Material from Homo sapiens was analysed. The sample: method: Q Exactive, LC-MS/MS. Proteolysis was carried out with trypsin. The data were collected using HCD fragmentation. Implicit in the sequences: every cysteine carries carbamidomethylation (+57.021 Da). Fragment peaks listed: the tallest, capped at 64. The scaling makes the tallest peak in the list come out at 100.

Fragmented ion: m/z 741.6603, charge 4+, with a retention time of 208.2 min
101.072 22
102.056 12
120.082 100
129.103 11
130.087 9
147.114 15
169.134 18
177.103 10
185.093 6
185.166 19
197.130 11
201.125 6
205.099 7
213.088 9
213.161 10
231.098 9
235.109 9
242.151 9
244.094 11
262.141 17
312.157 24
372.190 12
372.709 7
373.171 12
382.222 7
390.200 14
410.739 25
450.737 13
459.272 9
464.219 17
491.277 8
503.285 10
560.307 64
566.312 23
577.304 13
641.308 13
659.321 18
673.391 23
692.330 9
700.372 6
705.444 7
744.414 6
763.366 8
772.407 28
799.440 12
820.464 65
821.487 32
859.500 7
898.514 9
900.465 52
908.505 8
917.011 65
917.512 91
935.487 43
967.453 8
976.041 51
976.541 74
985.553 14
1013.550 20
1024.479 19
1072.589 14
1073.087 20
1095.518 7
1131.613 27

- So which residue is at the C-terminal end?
  K (lysine).

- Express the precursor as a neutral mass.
  Take the m/z, subtract 1.00728, multiply what remains by 4, and you get 2962.612 Da.

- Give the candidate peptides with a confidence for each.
  ELREMIQLPGARPILDPVDFLGLQDK
Reliability: almost certain

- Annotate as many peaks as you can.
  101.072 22 imm Q
102.056 12 a_1
120.082 100 imm F
129.103 11 y_1-H2O
130.087 9 y_1-NH3
147.114 15 y_1
169.134 18 int PV-CO
177.103 10 ?
185.093 6 int DP-CO
185.166 19 ?
197.130 11 int PV
201.125 6 ?
205.099 7 ?
213.088 9 int DP
213.161 10 ?
231.098 9 ?
235.109 9 ?
242.151 9 int IQ
244.094 11 int QD
262.141 17 y_2
312.157 24 int DPV
372.190 12 y_3-H2O
372.709 7 ?
373.171 12 y_3-NH3
382.222 7 int PGAR
390.200 14 y_3
410.739 25 ?
450.737 13 b_7++
459.272 9 ?
464.219 17 ?
491.277 8 ?
503.285 10 y_4
560.307 64 y_5
566.312 23 y_10++
577.304 13 ?
641.308 13 b_5-H2O
659.321 18 b_5
673.391 23 y_6
692.330 9 ?
700.372 6 ?
705.444 7 ?
744.414 6 a_6
763.366 8 ?
772.407 28 b_6
799.440 12 ?
820.464 65 y_7
821.487 32 ?
859.500 7 b_15++
898.514 9 ?
900.465 52 b_7
908.505 8 b_16-NH3++
917.011 65 b_16++
917.512 91 b_16++ 13C
935.487 43 y_8
967.453 8 ?
976.041 51 y_18++
976.541 74 y_18++ 13C
985.553 14 a_8
1013.550 20 b_8
1024.479 19 ?
1072.589 14 b_19++
1073.087 20 b_19++ 13C
1095.518 7 ?
1131.613 27 y_10

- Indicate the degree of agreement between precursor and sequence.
  The calculated m/z equals 741.6560; accordingly, the error equals +5.8 ppm.

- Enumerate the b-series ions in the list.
  b5, b6, b7, b8, b15, b16 and b19.